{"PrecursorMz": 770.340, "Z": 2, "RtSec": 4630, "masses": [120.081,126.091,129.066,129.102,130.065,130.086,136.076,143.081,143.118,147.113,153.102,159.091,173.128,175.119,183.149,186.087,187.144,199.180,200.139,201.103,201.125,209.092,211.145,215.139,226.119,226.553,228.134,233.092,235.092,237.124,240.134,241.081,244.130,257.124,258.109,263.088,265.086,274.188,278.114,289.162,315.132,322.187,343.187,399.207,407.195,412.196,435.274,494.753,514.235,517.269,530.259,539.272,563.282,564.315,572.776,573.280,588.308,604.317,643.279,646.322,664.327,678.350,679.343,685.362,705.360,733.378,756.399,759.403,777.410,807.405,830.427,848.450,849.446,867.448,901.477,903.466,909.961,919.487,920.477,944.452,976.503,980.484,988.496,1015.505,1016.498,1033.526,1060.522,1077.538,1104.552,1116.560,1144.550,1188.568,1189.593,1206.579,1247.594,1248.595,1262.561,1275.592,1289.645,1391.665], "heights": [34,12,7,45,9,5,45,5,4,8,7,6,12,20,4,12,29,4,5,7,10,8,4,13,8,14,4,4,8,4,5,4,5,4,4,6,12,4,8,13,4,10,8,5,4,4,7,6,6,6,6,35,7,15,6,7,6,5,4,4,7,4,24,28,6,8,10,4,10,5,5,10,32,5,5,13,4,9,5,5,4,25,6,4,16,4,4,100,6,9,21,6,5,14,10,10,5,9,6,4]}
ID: YNGLREPWQMMD - 60%
Precursor neutral mass: 1538.665 Da
Assignments: 136.076 immonium Y; 159.091 immonium W; 265.086 y2+; 278.114 b2+; 407.195 b7-NH3++; 572.776 b9++; 573.280 b9++ iso1; 604.317 b5+; 830.427 b7+; 988.496 a8+; 1016.498 b8+; 1116.560 a9+; 1144.550 b9+; 1247.594 a10+; 1248.595 a10+ iso1; 1262.561 y10+; 1275.592 b10+

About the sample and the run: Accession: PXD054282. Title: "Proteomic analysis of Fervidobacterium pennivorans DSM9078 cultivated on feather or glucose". The biological material was derived from Fervidobacterium pennivorans DSM 9078. Experimental condition: strain: DSM 9078; genome: CP003260. The enzyme used for digestion was trypsin. Spectrometer: Orbitrap Exploris 480.